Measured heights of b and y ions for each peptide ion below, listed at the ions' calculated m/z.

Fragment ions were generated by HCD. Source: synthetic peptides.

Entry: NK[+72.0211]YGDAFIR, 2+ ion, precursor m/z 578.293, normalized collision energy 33
841.4203  100 (y7), 678.3569  53 (y6)
315.1663  40 (b2), 506.3085  31 (y4)
175.1190  12 (y1), 478.2296  6 (b3)
621.3355  6 (y5), 288.2030  4 (y2)
435.2714  4 (y3), 1041.5364  3 (y8)
521.2719  2 (y8^2), 421.2138  1 (y7^2)
268.1292  1 (b4^2), 721.3151  1 (b6)

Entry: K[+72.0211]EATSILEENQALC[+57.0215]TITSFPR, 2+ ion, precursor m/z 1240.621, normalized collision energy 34
330.1660  100 (b2), 175.1190  87 (y1)
607.3198  86 (y5), 401.2031  72 (b3)
272.1717  64 (y2), 821.4516  35 (y7)
506.2722  34 (y4), 419.2401  33 (y3)
502.2508  26 (b4), 720.4039  21 (y6)

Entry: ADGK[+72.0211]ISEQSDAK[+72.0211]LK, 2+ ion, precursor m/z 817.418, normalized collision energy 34
1077.5422  100 (y9), 1190.6263  47 (y10)
444.2089  43 (b4), 531.3501  20 (y4)
733.4091  20 (y6), 460.3130  19 (y3)
990.5102  17 (y8), 861.4677  15 (y7)
260.1969  9 (y2), 187.0713  9 (b2)
646.3770  7 (y5), 147.1128  7 (y1)
387.1874  5 (b7^2), 557.2930  5 (b5)
244.0928  3 (b3), 539.2748  2 (y9^2)
1447.7639  1 (y12), 644.3250  1 (b6)
901.4261  1 (b8), 773.3676  1 (b7)
1103.4851  1 (b10), 1390.7424  1 (y11)

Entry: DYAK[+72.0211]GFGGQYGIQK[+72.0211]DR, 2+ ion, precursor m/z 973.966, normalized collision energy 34
1397.6808  100 (y12), 1193.5909  83 (y10)
788.4261  40 (y6), 279.0975  34 (b2)
951.4894  32 (y7), 175.1190  31 (y1)
618.3206  29 (y4), 1340.6593  27 (y11)
1136.5695  27 (y9), 490.2620  17 (y3)
350.1347  13 (b3), 290.1459  12 (y2)
1597.7969  11 (y13), 1079.5480  10 (y8)
731.4046  8 (y5), 607.2722  7 (b5)
550.2507  5 (b4), 1668.8340  3 (y14)
754.3406  2 (b6), 868.3835  1 (b8)

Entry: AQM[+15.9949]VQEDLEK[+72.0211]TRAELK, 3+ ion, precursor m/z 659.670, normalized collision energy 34
147.1128  100 (y1), 200.1030  85 (b2)
917.5414  82 (y7), 766.4017  56 (y12^2)
889.4537  53 (y14^2), 260.1969  50 (y2)
815.9360  47 (y13^2), 702.3724  43 (y11^2)
347.1384  37 (b3), 1274.6951  29 (y10)
717.4254  24 (y6), 1403.7377  24 (y11)
1159.6681  24 (y9), 580.3377  23 (y9^2)
1046.5841  13 (y8), 616.3777  12 (y5)
446.2068  9 (b4)

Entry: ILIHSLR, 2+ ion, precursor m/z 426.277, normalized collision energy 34
625.3780  100 (y5), 512.2939  94 (y4)
256.6506  74 (y4^2), 175.1190  45 (y1)
375.2350  45 (y3), 227.1754  38 (b2)
738.4621  33 (y6), 313.1927  19 (y5^2)
369.7347  12 (y6^2), 288.2030  5 (y2)

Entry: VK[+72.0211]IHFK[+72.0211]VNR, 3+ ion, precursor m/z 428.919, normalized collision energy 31
593.3406  100 (y8^2), 436.7405  91 (y6^2)
735.4148  57 (y5), 493.2825  53 (y7^2)
588.3464  31 (y4), 175.1190  29 (y1)
872.4737  23 (y6), 388.2303  18 (y3)
300.1918  16 (b2), 550.3348  9 (b4)
289.1619  8 (y2), 368.2110  5 (y5^2)
275.6710  4 (b4^2), 413.2758  3 (b3)
449.2633  2 (b6^2), 349.2052  1 (b5^2)
897.5193  1 (b6), 294.6768  1 (y4^2)

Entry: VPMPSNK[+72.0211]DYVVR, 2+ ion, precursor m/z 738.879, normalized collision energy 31
1149.5898  100 (y9), 575.2986  94 (y9^2)
197.1284  67 (b2), 175.1190  34 (y1)
1280.6304  17 (y10), 536.3191  16 (y4)
1052.5371  15 (y8), 689.3452  14 (y11^2)
640.8188  13 (y10^2), 328.1689  11 (b3)
651.3461  10 (y5), 965.5051  8 (y7)
274.1874  7 (y2), 1377.6831  6 (y11)
373.2558  5 (y3), 851.4622  4 (y6)
526.7722  2 (y8^2), 602.2894  2 (b10^2)
425.2217  2 (b4), 483.2562  1 (y7^2)
941.4397  1 (b8), 512.2537  1 (b5)
552.7551  1 (b9^2)

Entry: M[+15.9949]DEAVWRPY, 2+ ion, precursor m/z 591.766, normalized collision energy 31
621.3143  100 (y4), 791.4199  71 (y6)
263.0696  67 (b2), 279.1339  56 (y2)
720.3828  53 (y5), 392.1122  50 (b3)
435.2350  38 (y3), 920.4625  32 (y7)
463.1493  25 (b4), 1035.4894  15 (y8)
904.3982  12 (b7), 518.2484  5 (y8^2)
748.2971  4 (b6), 562.2177  2 (b5)
452.7027  2 (b7^2), 360.6950  1 (y5^2)
460.7349  1 (y7^2), 501.2291  1 (b8^2)
182.0812  1 (y1)

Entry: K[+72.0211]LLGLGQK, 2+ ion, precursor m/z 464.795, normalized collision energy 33
615.3824  100 (y6), 502.2984  46 (y5)
728.4665  30 (y7), 332.1928  29 (y3)
314.2074  22 (b2), 147.1128  12 (y1)
427.2915  10 (b3), 445.2769  10 (y4)
275.1714  5 (y2), 484.3130  4 (b4)